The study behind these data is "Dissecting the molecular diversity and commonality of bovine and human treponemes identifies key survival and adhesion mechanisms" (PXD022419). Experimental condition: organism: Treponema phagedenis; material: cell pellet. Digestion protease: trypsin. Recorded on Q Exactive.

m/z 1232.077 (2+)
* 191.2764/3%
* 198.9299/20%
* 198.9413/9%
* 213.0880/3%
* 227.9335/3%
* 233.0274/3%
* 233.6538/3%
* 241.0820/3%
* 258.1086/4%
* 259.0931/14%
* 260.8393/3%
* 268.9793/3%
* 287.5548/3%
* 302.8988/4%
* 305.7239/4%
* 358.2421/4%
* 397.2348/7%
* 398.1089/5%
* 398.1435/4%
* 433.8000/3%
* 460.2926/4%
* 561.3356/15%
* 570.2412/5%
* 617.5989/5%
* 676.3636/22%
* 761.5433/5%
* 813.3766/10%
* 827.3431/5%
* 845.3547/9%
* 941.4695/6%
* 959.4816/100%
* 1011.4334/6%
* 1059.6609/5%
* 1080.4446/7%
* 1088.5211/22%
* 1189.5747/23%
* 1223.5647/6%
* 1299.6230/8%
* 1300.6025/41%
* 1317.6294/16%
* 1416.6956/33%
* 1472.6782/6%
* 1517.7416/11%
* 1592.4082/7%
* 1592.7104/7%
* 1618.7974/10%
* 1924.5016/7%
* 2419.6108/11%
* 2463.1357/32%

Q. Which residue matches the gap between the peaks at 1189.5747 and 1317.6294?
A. Taking the difference yields 128.0547, in agreement with glutamine (Q), residue mass 128.0586.

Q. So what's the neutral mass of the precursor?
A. Neutral mass = 2 × (m/z − 1.00728) = 2462.139 Da.

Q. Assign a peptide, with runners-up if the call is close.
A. EEISEQETTVQTEPADDTANKK - confident, 99%

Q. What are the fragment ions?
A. b2-H2O 241.0820, EQ internal 258.1086, b2 259.0931, y4 460.2926, y5 561.3356, b5-H2O 570.2412, y6 676.3636, b7-H2O 827.3431, b7 845.3547, y9-H2O 941.4695, y9 959.4816, y10 1088.5211, y11 1189.5747, parent-NH3 2+ 1223.5647, y12-H2O 1299.6230, y12-NH3 1300.6025, y12 1317.6294, y13 1416.6956, y14 1517.7416, y15 1618.7974, parent 2463.1357

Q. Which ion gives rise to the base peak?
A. The identity of the m/z 959.4816 peak is y9: the last 9 residues (PADDTANKK), charge 1+.

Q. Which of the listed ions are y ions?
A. y4, y5, y6, y9, y10, y11, y12, y13, y14 and y15.

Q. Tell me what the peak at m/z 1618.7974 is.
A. The ion y15 gives the peak at m/z 1618.7974; it corresponds to the last 15 residues (TTVQTEPADDTANKK), charge 1+.